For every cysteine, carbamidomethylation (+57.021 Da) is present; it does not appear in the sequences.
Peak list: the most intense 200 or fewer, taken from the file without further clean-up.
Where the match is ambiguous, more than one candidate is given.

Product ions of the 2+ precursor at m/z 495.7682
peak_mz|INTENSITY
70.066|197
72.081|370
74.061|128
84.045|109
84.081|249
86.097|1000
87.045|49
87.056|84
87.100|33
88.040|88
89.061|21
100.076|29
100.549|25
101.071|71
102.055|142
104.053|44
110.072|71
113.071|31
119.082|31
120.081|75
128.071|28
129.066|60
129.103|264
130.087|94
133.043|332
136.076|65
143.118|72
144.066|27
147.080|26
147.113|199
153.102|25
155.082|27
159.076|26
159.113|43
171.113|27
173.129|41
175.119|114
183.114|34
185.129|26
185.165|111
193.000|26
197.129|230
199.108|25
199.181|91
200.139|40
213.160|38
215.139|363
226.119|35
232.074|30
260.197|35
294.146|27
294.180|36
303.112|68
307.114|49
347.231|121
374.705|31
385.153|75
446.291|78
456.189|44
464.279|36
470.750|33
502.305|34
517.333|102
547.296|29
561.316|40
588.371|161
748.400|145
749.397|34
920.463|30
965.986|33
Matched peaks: 147.113 = y1; 260.197 = y2; 347.231 = y3; 446.291 = y4; 517.333 = y5; 588.371 = y6; 748.400 = y7; 374.705 = y7^2; 129.103 = y1-H2O; 130.087 = y1-NH3; 385.153 = b3-H2O; 456.189 = b4-H2O; 102.055 = a1; 215.139 = a2; 143.118 = internal-AV-CO; 171.113 = internal-AV; 232.074 = internal-CA; 303.112 = internal-CAA; 72.081 = imm(V); 84.045 = imm(E-H2O); 84.081 = imm(K-NH3); 86.097 = imm(L/I); 133.043 = imm(C(cam)); 87.100 = imm(L/I) iso1; 749.397 = y7 iso1
Peptide candidates: {"EICAAVSLK": 0.99}
Modifications: only the fixed ones
Calculated monoisotopic mass: 989.5216 Da
Precursor mass error: +0.3 ppm
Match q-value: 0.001
Protein match: LexA repressor (lexA, B0MCD5)
Location: 32-40
Observed mass: 989.522 Da

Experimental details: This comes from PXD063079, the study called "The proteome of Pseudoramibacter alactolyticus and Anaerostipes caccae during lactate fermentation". Species in the dataset: Anaerostipes caccae and Pseudoramibacter alactolyticus. Conditions of this sample: material: cells; time: mid-exponential phase. The proteins had been digested by trypsin. The fragmentation method was HCD, and the measurements were made on Q Exactive.